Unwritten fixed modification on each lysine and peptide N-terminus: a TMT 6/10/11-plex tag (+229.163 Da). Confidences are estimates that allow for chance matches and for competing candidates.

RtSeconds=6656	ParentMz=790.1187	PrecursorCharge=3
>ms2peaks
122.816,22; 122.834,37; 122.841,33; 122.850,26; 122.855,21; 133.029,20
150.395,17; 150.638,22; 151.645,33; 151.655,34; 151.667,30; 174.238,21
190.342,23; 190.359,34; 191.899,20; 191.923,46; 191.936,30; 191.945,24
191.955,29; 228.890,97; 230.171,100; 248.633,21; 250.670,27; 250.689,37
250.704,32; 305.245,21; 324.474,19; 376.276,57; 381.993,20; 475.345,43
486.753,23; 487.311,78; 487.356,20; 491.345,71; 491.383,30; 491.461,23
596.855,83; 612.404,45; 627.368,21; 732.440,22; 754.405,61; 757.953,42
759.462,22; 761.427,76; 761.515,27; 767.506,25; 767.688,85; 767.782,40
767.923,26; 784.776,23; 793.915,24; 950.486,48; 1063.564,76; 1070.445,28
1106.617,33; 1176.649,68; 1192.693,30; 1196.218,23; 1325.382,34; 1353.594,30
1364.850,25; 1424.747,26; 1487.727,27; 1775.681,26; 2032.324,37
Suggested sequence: EQGFTTGLLPNQAGIHVK [90%]
PTMs: only the fixed ones; Mass error: +1.1 ppm; Explained intensity: 23%; Bonds covered: 6 of 17; Species: Lacticaseibacillus rhamnosus; Measured neutral mass: 2367.334 Da
Fragment matches: 376.28 y1 +K, 475.35 y2 +V, 612.40 y3 +H, 1192.69 y9, 596.86 y9^2, 950.49 b7, 1063.56 b8 +L, 1176.65 b9 +L, 230.17 intact tag

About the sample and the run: Sample: Lacticaseibacillus rhamnosus. The study compares the proteomes of naturally secreted extracellular vesicles (EVs) and artificially generated cell-derived vesicles (CDVs) from a water kefir isolate of Lactobacillus rhamnosus. The vesicle types were also compared in antioxidant and anti-inflammatory cell assays. Six samples were TMT 6-plex labelled and pooled into one LC-MS/MS run. Sample conditions: strain: BS-Pro-8 (KCTC 15876BP); material: bacterial vesicles (extracellular vesicles and cell-derived vesicles, pooled); method: TMT 6-plex, nano-LC C18, Orbitrap Exploris 480; tmt channels: extracellular vesicles and cell-derived vesicles. Protein cleavage by trypsin. MS/MS fragmentation: HCD.